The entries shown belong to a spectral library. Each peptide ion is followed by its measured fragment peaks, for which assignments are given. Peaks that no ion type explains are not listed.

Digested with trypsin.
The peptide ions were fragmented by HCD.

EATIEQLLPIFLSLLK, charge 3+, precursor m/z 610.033
  930.600 : 1.000 "y8+"
  358.212 : 0.927 "int. PIF"
  720.464 : 0.843 "y6+"
  397.207 : 0.779 "b4-H2O+"
  284.123 : 0.625 "b3-H2O+"
  371.191 : 0.555 "int. IEQ"
  460.311 : 0.521 "y4+"
  147.112 : 0.475 "y1+"
  187.144 : 0.457 "y3++"
  129.102 : 0.431 "y1-H2O+"
  526.250 : 0.429 "b5-H2O+"
  260.196 : 0.424 "y2+"
  330.180 : 0.389 "int. FLS-H2O"
  348.191 : 0.380 "int. FLS"
  558.327 : 0.380 "int. PIFLS"
  654.311 : 0.368 "b6-H2O+"
  130.086 : 0.314 "y1-NH3+"
  353.180 : 0.308 "int. IEQ-H2O"
  471.298 : 0.288 "int. LPIF"
  302.134 : 0.274 "b3+"
  183.076 : 0.267 "b2-H2O+"
  296.196 : 0.254 "int. LSL-H2O"
  833.548 : 0.249 "y7+"
  314.207 : 0.248 "int. LSL"
  173.092 : 0.245 "a2+"
  373.282 : 0.239 "y3+"
  573.395 : 0.237 "y5+"
  671.411 : 0.231 "int. PIFLSL"
  672.321 : 0.229 "b6+"
  201.086 : 0.219 "b2+"
  465.804 : 0.211 "y8++"
  415.220 : 0.196 "b4+"
  544.262 : 0.193 "b5+"
  767.384 : 0.191 "b7-H2O+"
P(correct): 99%

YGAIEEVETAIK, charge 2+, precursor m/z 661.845
  136.076 : 1.000 "imm Y"
  221.092 : 0.892 "b2+"
  292.129 : 0.314 "b3+"
  129.102 : 0.289 "y1-H2O+"
  147.113 : 0.210 "y1+"
  193.097 : 0.138 "a2+"
  130.086 : 0.131 "y1-NH3+"
  102.055 : 0.112 "imm E"
  432.282 : 0.108 "y4+"
  918.477 : 0.090 "y8+"
  260.196 : 0.075 "y2+"
  331.233 : 0.070 "y3+"
  358.160 : 0.059 "int. EEV"
  789.436 : 0.053 "y7+"
  561.325 : 0.052 "y5+"
  340.151 : 0.044 "int. EEV-H2O"
P(correct): 99%

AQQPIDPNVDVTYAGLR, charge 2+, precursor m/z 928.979
  1204.632 : 1.000 "y11+"
  200.103 : 0.563 "b2+"
  175.119 : 0.388 "y1+"
  779.443 : 0.325 "y7+"
  183.149 : 0.295 "int. PI-CO"
  183.077 : 0.284 "b2-NH3+"
  212.102 : 0.226 "int. PN"
  326.172 : 0.226 "int. PID"
  426.198 : 0.194 "int. DPNV"
  894.469 : 0.187 "y8+"
  328.161 : 0.149 "b3+"
  136.075 : 0.137 "imm Y"
  680.373 : 0.128 "y6+"
  311.135 : 0.117 "b3-NH3+"
  1319.660 : 0.100 "y12+"
  311.171 : 0.091 "int. PNV"
  226.118 : 0.075 "int. QP"
  211.144 : 0.073 "int. PI"
  993.536 : 0.062 "y9+"
  416.264 : 0.062 "y4+"
  257.126 : 0.060 "int. QQ"
  579.327 : 0.059 "y5+"
  229.118 : 0.057 "int. ID"
  185.092 : 0.056 "int. DP-CO"
  213.086 : 0.054 "int. DP"
  292.129 : 0.048 "int. YAG"
  214.119 : 0.046 "int. NV"
  242.151 : 0.044 "int. AGL"
  820.926 : 0.043 "y15-NH3++"
  184.108 : 0.043 "int. PN-CO"
  158.092 : 0.041 "y1-NH3+"
P(correct): 99%

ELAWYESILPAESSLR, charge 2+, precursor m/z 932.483
  159.092 : 1.000 "imm W"
  759.403 : 0.877 "y7+"
  136.076 : 0.780 "imm Y"
  175.119 : 0.736 "y1+"
  215.139 : 0.640 "a2+"
  243.133 : 0.521 "b2+"
  1364.704 : 0.406 "y12+"
  1072.606 : 0.375 "y10+"
  872.488 : 0.370 "y8+"
  314.175 : 0.253 "b3+"
  158.092 : 0.252 "y1-NH3+"
  462.269 : 0.178 "y4+"
  225.123 : 0.174 "b2-H2O+"
P(correct): 90%

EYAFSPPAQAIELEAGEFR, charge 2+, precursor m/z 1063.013
  175.119 : 1.000 "y1+"
  1527.781 : 0.791 "y14+"
  265.116 : 0.681 "a2+"
  293.111 : 0.507 "b2+"
  1430.715 : 0.440 "y13+"
  764.893 : 0.421 "y14++ 13C"
  764.394 : 0.370 "y14++"
  950.448 : 0.359 "y8+"
  322.186 : 0.356 "y2+"
  394.207 : 0.352 "int. PPAQ"
  297.155 : 0.341 "int. PAQ"
  821.413 : 0.333 "y7+"
  579.288 : 0.333 "y5+"
  368.193 : 0.288 "int. PAQA"
  275.102 : 0.254 "b2-H2O+"
  364.151 : 0.251 "b3+"
  158.092 : 0.220 "y1-NH3+"
  266.150 : 0.214 "int. PPA"
  346.140 : 0.210 "b3-H2O+"
  1333.672 : 0.208 "y12+"
P(correct): 99%